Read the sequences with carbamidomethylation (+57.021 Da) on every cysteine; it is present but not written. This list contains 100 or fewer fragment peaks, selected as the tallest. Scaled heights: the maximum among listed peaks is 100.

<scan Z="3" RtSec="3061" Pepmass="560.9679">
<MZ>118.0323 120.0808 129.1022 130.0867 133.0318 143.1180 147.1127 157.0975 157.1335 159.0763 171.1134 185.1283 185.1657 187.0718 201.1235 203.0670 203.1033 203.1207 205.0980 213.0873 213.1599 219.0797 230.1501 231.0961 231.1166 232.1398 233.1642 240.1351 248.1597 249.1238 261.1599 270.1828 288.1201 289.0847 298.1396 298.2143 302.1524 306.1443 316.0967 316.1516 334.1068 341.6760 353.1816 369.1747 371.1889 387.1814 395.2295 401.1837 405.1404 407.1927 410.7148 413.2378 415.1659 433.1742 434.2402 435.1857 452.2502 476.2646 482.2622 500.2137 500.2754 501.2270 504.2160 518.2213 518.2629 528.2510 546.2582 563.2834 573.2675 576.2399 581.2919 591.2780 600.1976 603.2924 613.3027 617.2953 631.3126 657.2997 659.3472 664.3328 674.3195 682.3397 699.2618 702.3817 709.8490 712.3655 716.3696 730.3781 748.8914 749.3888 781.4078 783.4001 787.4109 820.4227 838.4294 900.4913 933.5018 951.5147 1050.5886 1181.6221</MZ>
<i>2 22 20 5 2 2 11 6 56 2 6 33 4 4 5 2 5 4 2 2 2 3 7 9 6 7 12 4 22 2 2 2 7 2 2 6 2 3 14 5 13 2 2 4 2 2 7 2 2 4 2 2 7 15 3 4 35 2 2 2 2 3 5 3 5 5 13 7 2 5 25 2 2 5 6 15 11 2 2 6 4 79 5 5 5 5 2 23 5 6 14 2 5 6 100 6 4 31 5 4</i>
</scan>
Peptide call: ALLN(+0.98)SMVIGVTEGFTK - very strong
Modified residues: deamidation on N4
Chemical formula: C75H125N17O24S
Bond coverage: 14 of 15
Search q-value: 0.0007
Residues whose order the peaks leave open: A1-L2
What each peak is: 120.0808 is immonium F | 129.1022 is y1-H2O | 130.0867 is y1-NH3 | 143.1180 is internal IG-CO | 147.1127 is y1 | 157.0975 is internal GV | 157.1335 is a2 | 159.0763 is internal EG-CO | 171.1134 is internal IG | 185.1283 is b2 | 185.1657 is internal VI-CO | 187.0718 is internal EG | 201.1235 is internal VT | 203.0670 is internal N(+0.98)S | 203.1033 is internal TE-CO | 203.1207 is internal MV-CO | 205.0980 is internal GF | 213.0873 is internal TE-H2O | 213.1599 is internal VI | 219.0797 is internal SM | 230.1501 is y2-H2O | 231.0961 is internal TE | 231.1166 is internal MV | 248.1597 is y2 | 249.1238 is internal FT | 270.1828 is internal VIG | 288.1201 is internal TEG | 298.1396 is internal LN(+0.98)S-H2O | 298.2143 is b3 | 306.1443 is internal GFT | 316.0967 is internal N(+0.98)SM-H2O | 316.1516 is internal LN(+0.98)S | 334.1068 is internal N(+0.98)SM | 341.6760 is y6^2 | 395.2295 is y3 | 410.7148 is y8-H2O^2 | 413.2378 is b4 | 433.1742 is internal N(+0.98)SMV | 434.2402 is y4-H2O | 435.1857 is internal TEGF | 452.2502 is y4 | 476.2646 is y9^2 | 482.2622 is b5-H2O | 500.2754 is b5 | 563.2834 is y5-H2O | 581.2919 is y5 | 613.3027 is b6-H2O | 631.3126 is b6 | 664.3328 is y6-H2O | 682.3397 is y6 | 702.3817 is a7 | 712.3655 is b7-H2O | 730.3781 is b7 | 748.8914 is y14^2 | 749.3888 is y14^2 M+1 | 781.4078 is y7 | 820.4227 is y8-H2O | 838.4294 is y8 | 900.4913 is b9 | 933.5018 is y9-H2O | 951.5147 is y9 | 1050.5886 is y10 | 1181.6221 is y11

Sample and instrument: Recorded for this sample: method: data-dependent acquisition. Enzyme used for proteolysis: trypsin. The spectra were recorded with HCD fragmentation.